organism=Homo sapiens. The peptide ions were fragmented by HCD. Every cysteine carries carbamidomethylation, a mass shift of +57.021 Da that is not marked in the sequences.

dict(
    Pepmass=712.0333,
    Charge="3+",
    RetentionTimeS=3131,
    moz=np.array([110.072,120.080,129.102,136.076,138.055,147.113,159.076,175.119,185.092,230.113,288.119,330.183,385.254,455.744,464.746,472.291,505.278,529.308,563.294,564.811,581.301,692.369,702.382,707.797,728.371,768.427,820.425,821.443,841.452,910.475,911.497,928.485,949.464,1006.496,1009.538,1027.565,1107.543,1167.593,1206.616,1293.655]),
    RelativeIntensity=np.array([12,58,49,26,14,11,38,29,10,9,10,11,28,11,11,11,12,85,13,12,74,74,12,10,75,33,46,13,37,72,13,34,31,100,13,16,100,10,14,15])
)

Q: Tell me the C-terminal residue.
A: R = arginine.

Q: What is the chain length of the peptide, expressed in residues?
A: The peptide is 20 residues long.

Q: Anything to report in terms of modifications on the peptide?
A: No, none to report.

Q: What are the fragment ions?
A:
m/z 175.12: y1
m/z 385.25: y3
m/z 472.29: y4
m/z 529.31: y5
m/z 692.37: y6
m/z 820.43: y7
m/z 949.46: y8
m/z 1006.50: y9
m/z 1107.54: y10
m/z 1206.62: y11
m/z 1293.66: y12
m/z 581.30: b6
m/z 728.37: b7
m/z 841.45: b8
m/z 928.49: b9
m/z 464.75: b9²⁺
m/z 1027.57: b10
m/z 564.81: b11²⁺
m/z 563.29: b6-H2O
m/z 910.48: b9-H2O
m/z 455.74: b9-H2O²⁺
m/z 1009.54: b10-H2O
m/z 505.28: b10-H2O²⁺
m/z 1167.59: b12-H2O
m/z 159.08: internal GT
m/z 185.09: internal SP
m/z 288.12: internal TGE
m/z 110.07: imm H
m/z 120.08: imm F
m/z 136.08: imm Y

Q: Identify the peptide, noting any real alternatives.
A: HVGTSVFLSVTGEQYGSPIR, probability 0.99